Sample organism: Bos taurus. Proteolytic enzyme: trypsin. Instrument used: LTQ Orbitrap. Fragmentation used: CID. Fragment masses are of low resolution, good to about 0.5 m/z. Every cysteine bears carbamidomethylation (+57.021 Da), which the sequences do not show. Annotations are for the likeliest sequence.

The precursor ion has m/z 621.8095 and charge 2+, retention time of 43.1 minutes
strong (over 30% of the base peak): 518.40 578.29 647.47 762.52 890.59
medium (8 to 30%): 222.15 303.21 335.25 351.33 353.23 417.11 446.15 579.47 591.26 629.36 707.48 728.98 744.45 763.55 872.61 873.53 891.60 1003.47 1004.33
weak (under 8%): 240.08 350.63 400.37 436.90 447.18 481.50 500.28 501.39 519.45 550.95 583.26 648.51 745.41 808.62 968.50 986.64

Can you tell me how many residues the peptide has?
A total of 10 residues.

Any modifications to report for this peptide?
The answer is yes: cyclisation to pyroglutamate on the N-terminus.

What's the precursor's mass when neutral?
A neutral mass of 1241.604 Da follows from (m/z − 1.00728) × 2.

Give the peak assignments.
303.21 is y2 +QR, 417.11 is y3 +N, 518.40 is y4 +T, 647.47 is y5 +E, 762.52 is y6 +D, 890.59 is y7 +Q, 446.15 is y7^2, 1003.47 is y8 +L, 240.08 is b2 +[-17.0265]-QK, 353.23 is b3 +L, 481.50 is b4 +Q, 400.37 is y3-NH3, 500.28 is y4-H2O, 629.36 is y5-H2O, 744.45 is y6-H2O, 873.53 is y7-NH3, 436.90 is y7-H2O^2, 986.64 is y8-NH3, 222.15 is b2-H2O, 335.25 is b3-H2O, 578.29 is b5-H2O, 707.48 is b6-H2O, 808.62 is b7-H2O, 519.45 is y4 iso1, 579.47 is b5-H2O iso1, 648.51 is y5 iso1, 763.55 is y6 iso1, 891.60 is y7 iso1, 1004.33 is y8 iso1

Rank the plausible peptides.
[-17.0265]-QKLQDETNQR, probability 99%

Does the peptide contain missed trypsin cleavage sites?
1, located after K2.

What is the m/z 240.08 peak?
The ion b2 gives the peak at m/z 240.08; it corresponds to the first 2 residues (QK), charge 1+.

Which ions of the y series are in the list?
y2, y3, y4, y5, y6, y7 and y8.